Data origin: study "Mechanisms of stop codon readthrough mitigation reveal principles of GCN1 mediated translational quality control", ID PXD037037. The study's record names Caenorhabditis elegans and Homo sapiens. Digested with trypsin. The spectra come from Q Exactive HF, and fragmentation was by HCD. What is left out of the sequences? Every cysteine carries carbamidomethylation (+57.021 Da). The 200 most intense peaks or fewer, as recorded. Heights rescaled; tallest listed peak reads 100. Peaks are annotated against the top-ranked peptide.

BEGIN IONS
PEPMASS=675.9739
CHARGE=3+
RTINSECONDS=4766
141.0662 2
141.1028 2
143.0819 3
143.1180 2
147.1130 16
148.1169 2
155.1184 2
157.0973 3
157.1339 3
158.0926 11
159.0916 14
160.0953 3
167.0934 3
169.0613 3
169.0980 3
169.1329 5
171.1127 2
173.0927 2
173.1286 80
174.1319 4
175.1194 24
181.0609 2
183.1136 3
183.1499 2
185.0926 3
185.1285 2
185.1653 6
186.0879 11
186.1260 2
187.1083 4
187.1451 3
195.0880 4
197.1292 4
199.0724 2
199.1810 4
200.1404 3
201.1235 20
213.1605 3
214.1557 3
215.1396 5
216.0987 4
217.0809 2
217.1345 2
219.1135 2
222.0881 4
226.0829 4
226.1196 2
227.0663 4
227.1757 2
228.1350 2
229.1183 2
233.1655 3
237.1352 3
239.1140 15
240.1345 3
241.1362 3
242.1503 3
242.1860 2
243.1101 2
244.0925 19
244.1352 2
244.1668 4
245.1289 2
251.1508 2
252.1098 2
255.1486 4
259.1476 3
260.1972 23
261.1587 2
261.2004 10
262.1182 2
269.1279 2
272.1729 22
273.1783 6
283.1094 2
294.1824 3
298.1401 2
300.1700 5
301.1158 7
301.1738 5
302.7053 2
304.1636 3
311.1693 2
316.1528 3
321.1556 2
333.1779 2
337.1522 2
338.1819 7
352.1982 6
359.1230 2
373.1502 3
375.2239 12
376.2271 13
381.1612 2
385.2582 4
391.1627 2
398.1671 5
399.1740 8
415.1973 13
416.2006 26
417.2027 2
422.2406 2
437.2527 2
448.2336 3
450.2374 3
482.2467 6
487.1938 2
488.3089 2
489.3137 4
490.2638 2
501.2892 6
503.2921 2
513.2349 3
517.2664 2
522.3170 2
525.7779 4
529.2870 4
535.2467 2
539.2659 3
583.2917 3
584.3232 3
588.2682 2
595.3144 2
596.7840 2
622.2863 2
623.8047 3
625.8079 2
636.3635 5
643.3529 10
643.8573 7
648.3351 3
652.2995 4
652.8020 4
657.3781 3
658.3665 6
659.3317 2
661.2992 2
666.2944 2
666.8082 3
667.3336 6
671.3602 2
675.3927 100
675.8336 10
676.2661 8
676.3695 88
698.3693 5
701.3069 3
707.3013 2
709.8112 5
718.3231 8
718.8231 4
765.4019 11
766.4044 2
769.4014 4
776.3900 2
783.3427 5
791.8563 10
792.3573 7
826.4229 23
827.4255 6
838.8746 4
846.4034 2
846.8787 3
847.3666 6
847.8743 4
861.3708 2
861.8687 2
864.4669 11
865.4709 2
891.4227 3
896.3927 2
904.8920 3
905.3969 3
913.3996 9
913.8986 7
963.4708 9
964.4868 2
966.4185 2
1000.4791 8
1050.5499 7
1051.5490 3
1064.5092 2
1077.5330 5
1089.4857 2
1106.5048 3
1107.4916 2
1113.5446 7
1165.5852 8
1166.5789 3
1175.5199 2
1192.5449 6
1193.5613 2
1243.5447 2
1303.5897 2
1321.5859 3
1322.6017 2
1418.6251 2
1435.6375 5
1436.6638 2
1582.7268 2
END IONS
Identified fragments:
175.1194: y1
338.1819: y2
437.2527: y3
584.3232: y4
698.3693: y5
769.4014: y6
826.4229: y7
963.4708: y8
482.2467: y8++
1077.5330: y9
539.2659: y9++
1192.5449: y10
596.7840: y10++
1321.5859: y11
661.2992: y11++
1435.6375: y12
718.3231: y12++
1582.7268: y13
791.8563: y13++
913.3996: y15++
201.1235: b2
316.1528: b3
158.0926: y1-NH3
321.1556: y2-NH3
1175.5199: y10-NH3
588.2682: y10-NH3++
1303.5897: y11-H2O
652.2995: y11-H2O++
1418.6251: y12-NH3
709.8112: y12-NH3++
783.3427: y13-NH3++
846.8787: y14-H2O++
847.3666: y14-NH3++
904.8920: y15-NH3++
183.1136: b2-H2O
298.1401: b3-H2O
173.1286: a2
243.1101: int. GAN
359.1230: int. NED
391.1627: int. DQF
174.1319: a2 isotope
652.8020: y11-H2O++ isotope
718.8231: y12++ isotope
792.3573: y13++ isotope
827.4255: y7 isotope
847.8743: y14-NH3++ isotope
905.3969: y15-NH3++ isotope
913.8986: y15++ isotope
Likeliest peptide: TVDQFNEDNHGANFVYR, probability 99%
PTMs: none | Theoretical neutral mass: 2024.8977 Da | Matched intensity: 29% | Backbone bonds with an ion: 15 of 16 | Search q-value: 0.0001 | Source protein: plant cystathionine gamma-synthase (cbl-1, O02215) | Measured neutral mass: 2024.900 Da | Order not fixed by the main ion series: T1-V2